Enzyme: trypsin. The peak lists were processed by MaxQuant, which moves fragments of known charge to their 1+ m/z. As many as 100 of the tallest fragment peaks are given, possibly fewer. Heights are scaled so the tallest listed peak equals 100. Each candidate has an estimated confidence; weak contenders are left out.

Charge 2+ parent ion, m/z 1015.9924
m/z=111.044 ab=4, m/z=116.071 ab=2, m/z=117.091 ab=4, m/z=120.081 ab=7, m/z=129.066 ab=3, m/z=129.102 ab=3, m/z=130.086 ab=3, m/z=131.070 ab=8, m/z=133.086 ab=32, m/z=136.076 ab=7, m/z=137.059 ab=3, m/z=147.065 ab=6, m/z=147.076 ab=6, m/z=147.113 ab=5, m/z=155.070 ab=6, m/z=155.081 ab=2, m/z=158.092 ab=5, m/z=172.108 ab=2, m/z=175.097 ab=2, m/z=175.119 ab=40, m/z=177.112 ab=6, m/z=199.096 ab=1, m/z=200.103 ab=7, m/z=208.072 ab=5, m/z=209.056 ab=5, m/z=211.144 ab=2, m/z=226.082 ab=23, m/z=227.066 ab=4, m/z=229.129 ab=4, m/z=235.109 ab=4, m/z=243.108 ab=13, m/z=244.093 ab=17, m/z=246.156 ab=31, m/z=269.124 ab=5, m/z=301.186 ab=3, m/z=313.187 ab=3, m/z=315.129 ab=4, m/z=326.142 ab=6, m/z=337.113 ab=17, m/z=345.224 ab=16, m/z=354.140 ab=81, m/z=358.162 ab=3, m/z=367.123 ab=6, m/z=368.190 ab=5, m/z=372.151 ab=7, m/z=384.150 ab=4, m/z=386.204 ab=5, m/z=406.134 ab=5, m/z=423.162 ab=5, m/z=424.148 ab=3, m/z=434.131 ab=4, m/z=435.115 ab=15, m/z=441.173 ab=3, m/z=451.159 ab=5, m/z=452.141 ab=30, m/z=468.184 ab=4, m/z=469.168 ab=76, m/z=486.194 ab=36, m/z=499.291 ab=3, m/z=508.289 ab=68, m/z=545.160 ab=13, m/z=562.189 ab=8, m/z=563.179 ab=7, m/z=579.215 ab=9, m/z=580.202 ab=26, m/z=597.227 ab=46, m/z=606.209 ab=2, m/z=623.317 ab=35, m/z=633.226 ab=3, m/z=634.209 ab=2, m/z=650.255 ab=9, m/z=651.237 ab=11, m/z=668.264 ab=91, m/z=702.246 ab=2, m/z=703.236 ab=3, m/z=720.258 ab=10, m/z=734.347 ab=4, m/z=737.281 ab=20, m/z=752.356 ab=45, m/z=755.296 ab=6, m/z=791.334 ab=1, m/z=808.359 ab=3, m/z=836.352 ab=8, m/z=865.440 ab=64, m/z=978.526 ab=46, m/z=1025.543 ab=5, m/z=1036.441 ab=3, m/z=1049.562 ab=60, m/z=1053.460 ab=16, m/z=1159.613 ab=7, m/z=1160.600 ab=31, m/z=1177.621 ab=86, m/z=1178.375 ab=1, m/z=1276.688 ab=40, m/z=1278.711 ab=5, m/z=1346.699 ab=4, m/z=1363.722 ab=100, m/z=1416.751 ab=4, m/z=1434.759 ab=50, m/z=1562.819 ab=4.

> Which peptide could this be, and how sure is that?
1. [-17.0265]-QNQDQASVQALLEDYVAR (almost certain, 99%)

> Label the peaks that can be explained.
136.076	Imm-Y
158.092	y1-17
172.108	internal QA-28
175.119	y1
200.103	internal QA
208.072	b2-18
209.056	b2-17
226.082	b2
229.129	y2-17
243.108	internal NQ
244.093	internal QD
246.156	y2
313.187	internal QAL
315.129	internal DQA
326.142	a3
337.113	b3-17
345.224	y3
354.140	b3
358.162	internal LED
372.151	internal QDQ
386.204	internal QASV
441.173	a4
451.159	b4-18
452.141	b4-17
469.168	b4
486.194	internal NQDQ
508.289	y4
579.215	b5-18
580.202	b5-17
597.227	b5
623.317	y5
650.255	b6-18
651.237	b6-17
668.264	b6
734.347	y6-18
737.281	b7-18
752.356	y6
755.296	b7
836.352	b8-18
865.440	y7
978.526	y8
1036.441	b10-17
1049.562	y9
1053.460	b10
1159.613	y10-18
1160.600	y10-17
1177.621	y10
1276.688	y11
1346.699	y12-17
1363.722	y12
1416.751	y13-18
1434.759	y13
1562.819	y14

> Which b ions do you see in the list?
b2, b3, b4, b5, b6, b7 and b10.